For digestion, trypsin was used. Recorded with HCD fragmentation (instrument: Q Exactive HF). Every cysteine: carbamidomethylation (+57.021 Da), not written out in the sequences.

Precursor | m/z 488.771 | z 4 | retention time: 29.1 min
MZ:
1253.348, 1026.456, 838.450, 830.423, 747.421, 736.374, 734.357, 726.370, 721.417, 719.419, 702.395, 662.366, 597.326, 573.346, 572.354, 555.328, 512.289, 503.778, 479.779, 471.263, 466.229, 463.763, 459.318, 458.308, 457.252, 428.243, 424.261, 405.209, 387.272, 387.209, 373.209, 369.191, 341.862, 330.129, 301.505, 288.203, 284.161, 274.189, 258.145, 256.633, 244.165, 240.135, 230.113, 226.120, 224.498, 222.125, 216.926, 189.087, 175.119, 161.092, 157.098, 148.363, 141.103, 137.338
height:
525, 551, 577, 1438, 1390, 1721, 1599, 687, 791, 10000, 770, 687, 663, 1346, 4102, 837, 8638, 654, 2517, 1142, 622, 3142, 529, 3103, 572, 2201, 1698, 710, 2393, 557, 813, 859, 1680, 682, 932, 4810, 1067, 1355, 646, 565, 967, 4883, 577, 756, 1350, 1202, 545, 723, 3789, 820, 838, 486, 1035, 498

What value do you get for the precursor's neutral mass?
1951.055 Da, where the mass equals 4 times (m/z − 1.00728).

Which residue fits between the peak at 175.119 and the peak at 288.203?
The distance between the peaks is 113.084, which fits the residue mass of leucine or isoleucine (L/I), 113.084.

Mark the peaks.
{"161.092": "a2", "175.119": "y1", "189.087": "b2", "226.120": "PAG internal", "284.161": "b3-H2O", "288.203": "y2", "330.129": "EEA internal", "341.862": "y10(3+)", "373.209": "b4", "428.243": "y8(2+)", "463.763": "y9(2+)", "503.778": "y10-NH3(2+)", "512.289": "y10(2+)", "830.423": "b8", "838.450": "y8-NH3"}

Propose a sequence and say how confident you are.
TSLAKEEAVPAGAGRPEIR - high